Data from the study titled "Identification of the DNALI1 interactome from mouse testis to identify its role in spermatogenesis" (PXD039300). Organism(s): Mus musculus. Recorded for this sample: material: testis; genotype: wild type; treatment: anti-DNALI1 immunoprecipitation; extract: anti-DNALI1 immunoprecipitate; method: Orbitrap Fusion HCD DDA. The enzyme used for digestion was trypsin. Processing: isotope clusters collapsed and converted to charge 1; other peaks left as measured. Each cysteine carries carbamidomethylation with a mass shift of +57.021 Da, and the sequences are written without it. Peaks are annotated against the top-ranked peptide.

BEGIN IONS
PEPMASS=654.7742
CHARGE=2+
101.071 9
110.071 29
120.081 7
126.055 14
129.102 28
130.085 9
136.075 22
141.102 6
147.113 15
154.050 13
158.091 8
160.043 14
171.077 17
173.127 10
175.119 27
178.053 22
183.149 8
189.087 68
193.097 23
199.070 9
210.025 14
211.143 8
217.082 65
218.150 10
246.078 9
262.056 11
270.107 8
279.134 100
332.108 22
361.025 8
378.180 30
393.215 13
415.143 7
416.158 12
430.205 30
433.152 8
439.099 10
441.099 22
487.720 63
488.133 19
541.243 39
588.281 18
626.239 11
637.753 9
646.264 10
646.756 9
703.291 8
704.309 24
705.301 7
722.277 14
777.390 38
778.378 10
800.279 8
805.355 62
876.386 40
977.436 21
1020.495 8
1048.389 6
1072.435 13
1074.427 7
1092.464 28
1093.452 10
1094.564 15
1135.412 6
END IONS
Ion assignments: 147.113 [y1], 218.150 [y2], 378.180 [y3], 541.243 [y4], 704.309 [y5], 805.355 [y6], 876.386 [y7], 977.436 [y8], 1092.464 [y9], 217.082 [b2], 332.108 [b3], 433.152 [b4], 129.102 [y1-H2O], 130.085 [y1-NH3], 199.070 [b2-H2O], 415.143 [b4-H2O], 189.087 [a2], 646.264 [p-NH3++], 136.075 [Y immonium]
Best candidate: TDDTATYYCAK
Confidence: firm
Chemical formula: C55H81N13O22S
Mass error: -0.1 ppm
Intensity explained: 41%
Cleavages seen: 9 of 10
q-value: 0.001
Peptide ends: one end was not made by the enzyme
Residues the ladder does not order: T1-D2